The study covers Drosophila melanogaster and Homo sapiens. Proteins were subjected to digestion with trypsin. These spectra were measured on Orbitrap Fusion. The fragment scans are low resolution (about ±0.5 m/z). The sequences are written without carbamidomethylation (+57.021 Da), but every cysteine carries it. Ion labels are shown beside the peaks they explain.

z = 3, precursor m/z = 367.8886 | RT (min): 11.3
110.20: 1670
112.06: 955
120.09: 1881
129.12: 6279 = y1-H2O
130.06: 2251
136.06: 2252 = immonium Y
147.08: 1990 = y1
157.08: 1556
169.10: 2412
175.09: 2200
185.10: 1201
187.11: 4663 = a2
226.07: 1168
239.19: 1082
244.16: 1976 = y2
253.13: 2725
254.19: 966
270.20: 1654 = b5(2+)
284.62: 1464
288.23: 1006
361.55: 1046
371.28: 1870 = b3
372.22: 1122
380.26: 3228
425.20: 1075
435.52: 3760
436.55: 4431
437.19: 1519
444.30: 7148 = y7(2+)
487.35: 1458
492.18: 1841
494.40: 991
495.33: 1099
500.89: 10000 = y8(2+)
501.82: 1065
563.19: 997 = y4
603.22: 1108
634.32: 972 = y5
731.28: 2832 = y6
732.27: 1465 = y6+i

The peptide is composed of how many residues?
It contains 9 residues.

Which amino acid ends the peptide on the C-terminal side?
K = lysine.

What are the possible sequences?
TIRPAYRPK
Estimated confidence: very likely
Other possibilities: VIGTLLGSVDK - long shot

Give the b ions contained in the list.
b3 and b5.

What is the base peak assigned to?
The ion at m/z 500.89 is y8(2+), corresponding to the last 8 residues (IRPAYRPK), charge 2+.